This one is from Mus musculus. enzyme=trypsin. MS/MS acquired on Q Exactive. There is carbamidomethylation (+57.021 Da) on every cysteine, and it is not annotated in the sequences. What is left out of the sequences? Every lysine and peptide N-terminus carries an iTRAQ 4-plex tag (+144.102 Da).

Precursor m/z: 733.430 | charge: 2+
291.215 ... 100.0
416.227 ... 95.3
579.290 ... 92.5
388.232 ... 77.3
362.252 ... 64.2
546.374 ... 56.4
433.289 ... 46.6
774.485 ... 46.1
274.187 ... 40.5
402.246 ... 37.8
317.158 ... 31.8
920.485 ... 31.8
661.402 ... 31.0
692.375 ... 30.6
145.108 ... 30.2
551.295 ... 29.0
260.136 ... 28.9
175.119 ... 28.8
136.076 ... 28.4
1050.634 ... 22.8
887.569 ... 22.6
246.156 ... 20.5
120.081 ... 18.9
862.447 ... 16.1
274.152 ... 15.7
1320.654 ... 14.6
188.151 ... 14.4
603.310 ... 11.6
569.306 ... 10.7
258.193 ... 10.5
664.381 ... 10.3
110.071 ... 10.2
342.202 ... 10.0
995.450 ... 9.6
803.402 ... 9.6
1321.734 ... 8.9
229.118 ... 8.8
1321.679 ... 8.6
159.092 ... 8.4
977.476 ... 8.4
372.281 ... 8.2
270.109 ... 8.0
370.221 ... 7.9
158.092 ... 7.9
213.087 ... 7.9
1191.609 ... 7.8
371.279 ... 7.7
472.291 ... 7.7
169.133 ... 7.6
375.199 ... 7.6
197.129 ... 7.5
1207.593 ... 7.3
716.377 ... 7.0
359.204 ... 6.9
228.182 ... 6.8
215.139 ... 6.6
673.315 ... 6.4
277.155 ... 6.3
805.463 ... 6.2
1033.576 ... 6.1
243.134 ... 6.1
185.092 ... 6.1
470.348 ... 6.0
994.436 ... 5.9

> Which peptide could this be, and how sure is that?
DGVYILDLAAK [99%]

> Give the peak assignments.
imm Y 136.076, intact tag 145.108, int LD 229.118, b1 260.136, y1-NH3 274.187, int YI 277.155, y1 291.215, b2 317.158, int ILD 342.202, y2 362.252, a3 388.232, b3 416.227, y3 433.289, y4 546.374, a4 551.295, b4 579.290, y5 661.402, a5 664.381, b5 692.375, y6 774.485, b6 805.463, y7 887.569, b7 920.485, b8 1033.576, y8 1050.634

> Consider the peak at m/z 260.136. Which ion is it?
m/z 260.136, ion b1, the first residue (D), charge 1+.

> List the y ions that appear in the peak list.
y1, y2, y3, y4, y5, y6, y7 and y8.

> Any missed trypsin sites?
None.